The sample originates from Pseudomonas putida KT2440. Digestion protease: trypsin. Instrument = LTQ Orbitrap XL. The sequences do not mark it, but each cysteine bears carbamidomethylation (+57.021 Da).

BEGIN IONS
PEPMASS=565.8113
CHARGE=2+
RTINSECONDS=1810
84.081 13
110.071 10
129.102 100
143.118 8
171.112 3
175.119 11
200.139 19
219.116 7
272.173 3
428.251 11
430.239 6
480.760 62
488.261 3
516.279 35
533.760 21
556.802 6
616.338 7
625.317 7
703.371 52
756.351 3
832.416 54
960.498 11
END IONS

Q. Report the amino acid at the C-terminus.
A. R (arginine).

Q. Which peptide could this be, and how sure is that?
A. VAKESSVGTPR
Confidence: 99%
Alternative assignments: none found

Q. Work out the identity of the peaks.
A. 84.081 immonium K-NH3 | 143.118 a2 | 171.112 b2 | 175.119 y1 | 200.139 internal-AK | 272.173 y2 | 428.251 b4 | 430.239 y4 | 480.760 y9^2 | 516.279 y10^2 | 556.802 parent-H2O^2 | 616.338 y6 | 703.371 y7 | 832.416 y8 | 960.498 y9